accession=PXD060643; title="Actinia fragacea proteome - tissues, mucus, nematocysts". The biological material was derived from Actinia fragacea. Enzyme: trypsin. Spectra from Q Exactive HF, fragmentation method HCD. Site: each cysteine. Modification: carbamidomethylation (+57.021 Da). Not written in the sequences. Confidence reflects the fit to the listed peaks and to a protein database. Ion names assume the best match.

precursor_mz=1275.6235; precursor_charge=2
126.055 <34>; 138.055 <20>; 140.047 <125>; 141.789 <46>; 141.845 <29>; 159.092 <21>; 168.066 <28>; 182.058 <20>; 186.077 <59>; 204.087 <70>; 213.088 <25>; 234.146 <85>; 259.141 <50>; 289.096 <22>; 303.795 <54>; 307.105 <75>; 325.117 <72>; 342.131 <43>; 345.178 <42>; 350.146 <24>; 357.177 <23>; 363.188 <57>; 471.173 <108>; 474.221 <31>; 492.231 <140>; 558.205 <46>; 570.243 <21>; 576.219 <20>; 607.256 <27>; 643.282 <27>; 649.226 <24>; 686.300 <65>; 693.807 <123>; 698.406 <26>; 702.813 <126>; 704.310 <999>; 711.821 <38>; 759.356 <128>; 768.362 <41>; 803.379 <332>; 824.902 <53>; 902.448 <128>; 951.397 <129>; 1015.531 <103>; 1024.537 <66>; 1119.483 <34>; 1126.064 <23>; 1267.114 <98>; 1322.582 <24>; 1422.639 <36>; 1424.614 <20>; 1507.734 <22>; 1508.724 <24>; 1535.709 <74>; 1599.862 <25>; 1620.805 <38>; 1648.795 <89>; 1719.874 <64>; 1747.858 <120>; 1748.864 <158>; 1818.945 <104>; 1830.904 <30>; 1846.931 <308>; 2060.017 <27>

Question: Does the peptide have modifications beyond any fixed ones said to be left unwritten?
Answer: No, nothing to report.

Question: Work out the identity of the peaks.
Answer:
234.146 → y2
363.188 → y3
492.231 → y4
607.256 → y5
704.310 → y6
803.379 → y7
902.448 → y8
1015.531 → y9
1599.862 → y15
1024.537 → y18^2
951.397 → b7
1119.483 → b9
1422.639 → b12
711.821 → b12^2
1535.709 → b13
768.362 → b13^2
1648.795 → b14
824.902 → b14^2
1747.858 → b15
1846.931 → b16
345.178 → y3-18
474.221 → y4-18
686.300 → y6-18
702.813 → b12-18^2
759.356 → b13-18^2
1620.805 → a14
1719.874 → a15
1818.945 → a16
1267.114 → precursor-17^2
213.088 → int. PD
342.131 → int. PDE
471.173 → int. PDEE
558.205 → int. PDEES
159.092 → immonium W
1748.864 → b15 M+1

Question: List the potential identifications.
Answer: NWSDRYEPATTTIIVVPDEESK (99%)

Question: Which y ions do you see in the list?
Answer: y2, y3, y4, y5, y6, y7, y8, y9, y15 and y18.

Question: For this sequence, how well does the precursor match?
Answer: We calculate m/z 1275.6216, so the error is +1.5 ppm.

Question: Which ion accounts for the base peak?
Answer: The peak at m/z 704.310 is the ion y6, which here means the last 6 residues (PDEESK), charge 1+.